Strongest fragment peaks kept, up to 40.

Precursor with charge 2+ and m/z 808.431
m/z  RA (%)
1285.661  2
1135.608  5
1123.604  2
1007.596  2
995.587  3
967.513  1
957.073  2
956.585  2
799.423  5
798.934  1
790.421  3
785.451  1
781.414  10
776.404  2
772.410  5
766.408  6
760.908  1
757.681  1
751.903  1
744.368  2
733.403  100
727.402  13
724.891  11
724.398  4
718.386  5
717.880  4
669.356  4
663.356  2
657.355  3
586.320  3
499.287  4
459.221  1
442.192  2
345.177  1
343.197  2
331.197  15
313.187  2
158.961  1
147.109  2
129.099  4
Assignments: 331.197 [y3 +PSK]; 499.287 [y5 +PA]; 586.320 [y6 +S]; 657.355 [y7 +A]; 345.177 [b3 +KSE]; 459.221 [b4 +N]; 669.356 [b6 +PI]; 1285.661 [b11]; 313.187 [y3-H2O]; 442.192 [b4-NH3]; 799.423 [parent-H2O++]
Suggested sequence: KSENPIK[Hex]ASPAPSK
Match confidence: 0.75
Lower-ranked matches: K[Hex]SENPIKASPAPSK 0.15
Positional isomers that this scan does not fully resolve.
Observed mass: 1614.847 Da

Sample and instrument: The origin of the sample is Arabidopsis thaliana. Sample details: material: seedling nuclei; time: 10 days old; genotype: DEK3 T313D-GFP (phospho-mimic); treatment: GFP immunoprecipitation; extract: anti-GFP pull-down of cross-linked nuclear extract. Digestion of the proteins employed trypsin. Tandem mass spectra were obtained on Q Exactive by means of HCD fragmentation.